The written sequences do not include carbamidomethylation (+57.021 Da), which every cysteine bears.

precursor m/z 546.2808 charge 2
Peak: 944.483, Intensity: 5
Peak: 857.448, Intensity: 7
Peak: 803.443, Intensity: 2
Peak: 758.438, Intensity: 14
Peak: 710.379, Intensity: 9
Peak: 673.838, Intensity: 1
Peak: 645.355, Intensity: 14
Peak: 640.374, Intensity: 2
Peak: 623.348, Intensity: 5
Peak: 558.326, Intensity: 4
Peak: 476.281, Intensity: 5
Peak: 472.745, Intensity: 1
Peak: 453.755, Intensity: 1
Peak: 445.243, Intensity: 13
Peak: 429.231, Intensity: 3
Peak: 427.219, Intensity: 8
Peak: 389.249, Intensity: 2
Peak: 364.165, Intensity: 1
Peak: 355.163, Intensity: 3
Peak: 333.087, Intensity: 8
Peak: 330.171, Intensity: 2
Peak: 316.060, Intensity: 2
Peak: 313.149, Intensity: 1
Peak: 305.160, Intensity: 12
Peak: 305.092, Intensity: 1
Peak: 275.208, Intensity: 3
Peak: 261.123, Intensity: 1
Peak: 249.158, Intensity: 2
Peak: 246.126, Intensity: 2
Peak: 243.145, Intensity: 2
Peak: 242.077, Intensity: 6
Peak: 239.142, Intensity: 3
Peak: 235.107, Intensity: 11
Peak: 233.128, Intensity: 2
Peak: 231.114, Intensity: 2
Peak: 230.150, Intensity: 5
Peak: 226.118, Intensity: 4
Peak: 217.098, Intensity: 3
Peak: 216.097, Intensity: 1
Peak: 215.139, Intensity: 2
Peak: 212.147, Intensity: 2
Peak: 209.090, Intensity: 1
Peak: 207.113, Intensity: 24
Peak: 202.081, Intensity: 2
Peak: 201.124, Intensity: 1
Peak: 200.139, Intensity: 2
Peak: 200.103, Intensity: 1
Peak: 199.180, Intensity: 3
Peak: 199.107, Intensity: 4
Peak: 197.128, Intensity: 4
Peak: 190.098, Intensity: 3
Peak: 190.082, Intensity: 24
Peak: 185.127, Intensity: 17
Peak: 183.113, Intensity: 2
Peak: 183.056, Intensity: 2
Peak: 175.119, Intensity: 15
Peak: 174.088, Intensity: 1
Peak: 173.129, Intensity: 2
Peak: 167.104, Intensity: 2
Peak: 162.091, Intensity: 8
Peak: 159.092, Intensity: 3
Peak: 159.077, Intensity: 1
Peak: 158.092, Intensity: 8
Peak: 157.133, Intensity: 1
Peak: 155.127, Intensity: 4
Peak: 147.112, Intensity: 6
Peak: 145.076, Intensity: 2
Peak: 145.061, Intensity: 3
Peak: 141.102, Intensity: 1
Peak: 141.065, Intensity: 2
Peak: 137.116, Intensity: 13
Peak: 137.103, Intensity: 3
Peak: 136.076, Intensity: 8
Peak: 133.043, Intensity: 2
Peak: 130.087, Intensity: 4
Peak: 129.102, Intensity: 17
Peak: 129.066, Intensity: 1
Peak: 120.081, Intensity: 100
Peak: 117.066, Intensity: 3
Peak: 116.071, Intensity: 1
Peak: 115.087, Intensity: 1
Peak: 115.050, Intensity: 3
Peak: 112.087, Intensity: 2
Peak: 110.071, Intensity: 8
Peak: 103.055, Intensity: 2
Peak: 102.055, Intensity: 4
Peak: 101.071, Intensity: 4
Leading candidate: FSFSFSNKK [99%]
Modifications: none | Theoretical neutral mass: 1090.5447 Da | Matched intensity: 41% | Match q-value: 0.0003 | Protein's organism: Homo sapiens | Neutral mass: 1090.547 Da | Residues whose order the peaks leave open: none
Fragment matches:
F immonium	120.08
y1-H2O+	129.10
y1-NH3+	130.09
y1+	147.11
a2+	207.11
b2-H2O+	217.10
b2+	235.11
y2+	275.21
b3-H2O+	364.17
y3+	389.25
y7++	429.23
y8++	472.75
y4+	476.28
y5+	623.35
y6+	710.38
y7+	857.45
y8+	944.48

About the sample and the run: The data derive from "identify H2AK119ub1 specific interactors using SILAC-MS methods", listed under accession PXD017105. Source organism: Homo sapiens. Sample details: strain: HEK293T; material: nuclear extract pull-down; extract: mononucleosome pull-down, in-gel digest; bait: H2AK119ub1 mononucleosome and unmodified H2A mononucleosome mixed. Cleaved with trypsin. MS instrument: Q Exactive | fragmentation: HCD.